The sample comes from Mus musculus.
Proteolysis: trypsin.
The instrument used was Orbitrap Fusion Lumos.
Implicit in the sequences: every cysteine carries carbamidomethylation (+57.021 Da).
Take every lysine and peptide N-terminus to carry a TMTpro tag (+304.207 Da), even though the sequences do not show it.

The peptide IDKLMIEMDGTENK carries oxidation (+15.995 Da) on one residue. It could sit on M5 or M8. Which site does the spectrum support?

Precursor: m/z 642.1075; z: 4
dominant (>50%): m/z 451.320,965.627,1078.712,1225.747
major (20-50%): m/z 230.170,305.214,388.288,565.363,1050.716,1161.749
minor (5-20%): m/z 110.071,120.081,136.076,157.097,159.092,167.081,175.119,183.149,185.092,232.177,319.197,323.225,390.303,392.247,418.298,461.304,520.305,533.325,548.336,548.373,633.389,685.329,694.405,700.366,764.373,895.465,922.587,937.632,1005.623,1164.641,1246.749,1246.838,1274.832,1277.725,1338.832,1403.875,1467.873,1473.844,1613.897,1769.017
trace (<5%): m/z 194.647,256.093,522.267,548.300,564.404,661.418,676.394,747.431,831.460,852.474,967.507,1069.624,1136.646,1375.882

Looking at b5+ at 1225.747, b6+ at 1338.832 and b7+ at 1467.873, the match is with M5, not with M8. It sits on M5: IDKLM[Oxidation]IEMDGTENK.

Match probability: 99%
Identified fragments: b4+ 1078.71, b3+ 965.63, y1+ 451.32, b5+ 1225.75, intact tag 305.21, y2+ 565.36, b5-CH4SO+ 1161.75, a4+ 1050.72, b7-CH4SO+ 1403.88, b2+ 533.33, b7+ 1467.87, y3+ 694.41, b1+ 418.30, b6+ 1338.83, b6-CH4SO+ 1274.83, y2-NH3+ 548.34, a3+ 937.63, a1+ 390.30, y3-H2O+ 676.39, y6+ 967.51, y5+ 852.47, int. DKL 661.42